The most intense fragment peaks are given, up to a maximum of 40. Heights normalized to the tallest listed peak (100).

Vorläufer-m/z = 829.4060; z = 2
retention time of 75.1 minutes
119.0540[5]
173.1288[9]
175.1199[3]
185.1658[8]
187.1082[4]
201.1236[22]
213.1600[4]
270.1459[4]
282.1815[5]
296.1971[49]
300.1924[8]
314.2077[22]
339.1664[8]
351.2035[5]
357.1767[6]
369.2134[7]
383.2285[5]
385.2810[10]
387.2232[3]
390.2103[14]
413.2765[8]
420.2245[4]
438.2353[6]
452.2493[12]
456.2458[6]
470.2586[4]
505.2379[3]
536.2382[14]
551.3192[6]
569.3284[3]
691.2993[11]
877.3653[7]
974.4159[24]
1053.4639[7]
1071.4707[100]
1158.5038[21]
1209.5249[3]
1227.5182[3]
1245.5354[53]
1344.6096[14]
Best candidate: LSIVSSPPGEGEDTNR
P(correct): 0.99
Competing matches: none in contention
Mods: none
Theoretical neutral mass: 1656.7955 Da
Error: +1.2 ppm
Backbone bonds with an ion: 11 of 15
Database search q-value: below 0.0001
Protein's organism: Leishmania tarentolae
Precursor neutral mass: 1656.797 Da
Assignments: y10 (1071.4707), y12 (1245.5354), b3-H2O (296.1971), y9 (974.4159), b2 (201.1236), b3 (314.2077), y11 (1158.5038), y13 (1344.6096), y10++ (536.2382), y3 (390.2103), y6 (691.2993), a4 (385.2810), a2 (173.1288), SPPG internal (339.1664), b4 (413.2765), IV-CO internal (185.1658), SIV internal (300.1924), y8 (877.3653), y10-H2O (1053.4639), SIV-H2O internal (282.1815), IV internal (213.1600), VS internal (187.1082), y4 (505.2379), y1 (175.1199), b6-H2O (569.3284), y12-H2O (1227.5182), SIVS internal (387.2232)

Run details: The study covers Leishmania tarentolae and Trypanosoma cruzi cruzi. The protein sample was treated with trypsin for digestion. Fragmentation was carried out by HCD, with Q Exactive as the instrument.